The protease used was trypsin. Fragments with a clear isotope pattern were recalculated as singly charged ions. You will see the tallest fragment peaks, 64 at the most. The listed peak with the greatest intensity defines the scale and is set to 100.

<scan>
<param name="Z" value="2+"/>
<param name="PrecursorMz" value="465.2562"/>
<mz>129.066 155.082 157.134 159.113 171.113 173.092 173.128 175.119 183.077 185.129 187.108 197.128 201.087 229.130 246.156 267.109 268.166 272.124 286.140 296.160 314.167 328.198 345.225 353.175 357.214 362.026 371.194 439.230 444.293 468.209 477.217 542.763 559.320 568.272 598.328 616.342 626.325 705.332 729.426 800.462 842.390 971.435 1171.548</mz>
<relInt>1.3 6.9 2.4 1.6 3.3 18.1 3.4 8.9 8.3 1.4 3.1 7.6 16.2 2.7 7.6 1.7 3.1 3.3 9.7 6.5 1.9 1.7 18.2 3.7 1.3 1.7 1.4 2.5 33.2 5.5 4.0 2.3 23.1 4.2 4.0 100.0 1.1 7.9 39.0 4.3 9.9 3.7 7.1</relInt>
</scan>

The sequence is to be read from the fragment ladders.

At charge 2+, a precursor m/z of 465.2562 gives a neutral mass of 928.498 Da.

y series from the C-terminal end, starting value H2O + H+ (19.018):
y1 175.119: +156.101 = R
y2 246.156: +71.037 = A
y3 345.225: +99.069 = V
y4 444.293: +99.068 = V
y5 559.320: +115.027 = D
y6 616.342: +57.022 = G
y7 729.426: +113.084 = L/I
y8 800.462: +71.036 = A
Gap between the last y ion and the whole peptide (MH+): 129.04 = E

With a proton (1.007) as the starting point, the b ladder from the N-terminus reads:
b2 201.087: +200.080 = a gap that may be A + E (this step gives no order)
b3 314.167: +113.080 = L/I
b4 371.194: +57.027 = G

Answer: the peptide is EALGDVVAR, with calculated mass 928.498 Da. The steps do not tell L from I, so the letters chosen there are not shown by the ladders.

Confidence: confident, 99%
Interpreted peaks: 175.119 [y1]; 246.156 [y2]; 345.225 [y3]; 444.293 [y4]; 559.320 [y5]; 616.342 [y6]; 729.426 [y7]; 800.462 [y8]; 201.087 [b2]; 314.167 [b3]; 371.194 [b4]; 229.130 [y2-NH3]; 328.198 [y3-NH3]; 598.328 [y6-H2O]; 183.077 [b2-H2O]; 296.160 [b3-H2O]; 468.209 [b5-H2O]; 173.092 [a2]; 157.134 [internal AL-CO]; 171.113 [internal LG]; 185.129 [internal AL]; 272.124 [internal GDV]; 286.140 [internal LGD]